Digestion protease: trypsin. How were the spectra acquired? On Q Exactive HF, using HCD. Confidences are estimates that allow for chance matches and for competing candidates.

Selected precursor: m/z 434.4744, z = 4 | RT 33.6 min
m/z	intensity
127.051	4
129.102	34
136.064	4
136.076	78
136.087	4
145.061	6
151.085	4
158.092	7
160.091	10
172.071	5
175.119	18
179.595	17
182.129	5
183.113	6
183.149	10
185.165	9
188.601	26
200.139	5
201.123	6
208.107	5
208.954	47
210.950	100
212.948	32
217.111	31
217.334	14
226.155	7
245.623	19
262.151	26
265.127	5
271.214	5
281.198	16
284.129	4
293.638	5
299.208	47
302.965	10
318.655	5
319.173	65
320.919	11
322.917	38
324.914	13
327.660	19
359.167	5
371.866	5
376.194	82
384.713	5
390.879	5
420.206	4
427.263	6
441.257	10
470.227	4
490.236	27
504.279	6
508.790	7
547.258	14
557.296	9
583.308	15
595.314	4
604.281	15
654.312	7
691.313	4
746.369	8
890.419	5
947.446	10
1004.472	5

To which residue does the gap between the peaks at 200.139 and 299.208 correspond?
Observed 99.069, residue mass 99.068, matched to valine (V).

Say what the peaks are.
175.119 y1
262.151 y2
319.173 y3
160.091 y3^2+
376.194 y4
188.601 y4^2+
217.111 y5^2+
490.236 y6
245.623 y6^2+
547.258 y7
604.281 y8
691.313 y9
200.139 b2
299.208 b3
384.713 b7^2+
441.257 b8^2+
158.092 y1-NH3
151.085 y3-H2O^2+
359.167 y4-NH3
179.595 y4-H2O^2+
208.107 y5-H2O^2+
265.127 y7-H2O^2+
293.638 y8-H2O^2+
182.129 b2-H2O
183.113 b2-NH3
281.198 b3-H2O
557.296 b10-H2O^2+
271.214 a3
127.051 int(SG-H2O)
145.061 int(SG)
172.071 int(GGG)
226.155 int(PK)
470.227 int(PKED)
583.308 int(PKEDI)
746.369 int(PKEDIY)
136.076 Y immonium

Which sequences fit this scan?
KAVPKEDIYSGGGGGGSR
Est. probability: 0.99
Alternatives: none in contention

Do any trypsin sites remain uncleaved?
Count: 2. Location: after K1 and K5.

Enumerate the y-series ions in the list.
y1, y2, y3, y4, y5, y6, y7, y8 and y9.

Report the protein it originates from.
Heterogeneous nuclear ribonucleoprotein A0 (HNRNPA0, Q13151), residues 172 to 189.